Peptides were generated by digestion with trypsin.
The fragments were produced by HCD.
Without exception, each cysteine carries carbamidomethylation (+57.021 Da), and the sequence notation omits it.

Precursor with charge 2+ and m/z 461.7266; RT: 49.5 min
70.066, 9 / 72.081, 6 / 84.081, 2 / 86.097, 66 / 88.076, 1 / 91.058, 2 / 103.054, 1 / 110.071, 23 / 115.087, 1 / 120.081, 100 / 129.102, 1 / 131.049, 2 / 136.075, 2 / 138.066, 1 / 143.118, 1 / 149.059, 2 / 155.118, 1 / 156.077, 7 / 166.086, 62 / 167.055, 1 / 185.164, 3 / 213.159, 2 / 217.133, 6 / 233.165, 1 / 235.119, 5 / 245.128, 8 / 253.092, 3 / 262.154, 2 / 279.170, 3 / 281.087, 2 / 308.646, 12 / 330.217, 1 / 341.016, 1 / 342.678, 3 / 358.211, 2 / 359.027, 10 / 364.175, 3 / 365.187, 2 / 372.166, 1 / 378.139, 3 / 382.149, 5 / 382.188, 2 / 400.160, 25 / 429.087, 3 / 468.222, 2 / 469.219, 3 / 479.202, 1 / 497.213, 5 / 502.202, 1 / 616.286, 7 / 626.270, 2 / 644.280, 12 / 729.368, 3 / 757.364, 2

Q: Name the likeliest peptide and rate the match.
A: FDHPFLF
How sure: very likely, 85%

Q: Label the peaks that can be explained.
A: imm. P = 70.066 | imm. L/I = 86.097 | imm. H = 110.071 | imm. F = 120.081 | y(1)+ = 166.086 | int PF-CO = 217.133 | int HP = 235.119 | int PF = 245.128 | int DH = 253.092 | y(2)+ = 279.170 | int PFL = 358.211 | a(3)+ = 372.166 | b(3)-H2O+ = 382.149 | int HPF = 382.188 | b(3)+ = 400.160 | a(4)+ = 469.219 | b(4)-H2O+ = 479.202 | b(4)+ = 497.213 | a(5)+ = 616.286 | b(5)-H2O+ = 626.270 | b(5)+ = 644.280 | a(6)+ = 729.368 | b(6)+ = 757.364

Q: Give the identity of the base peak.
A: m/z 120.081 is labelled imm. F, which refers to the immonium ion of phenylalanine.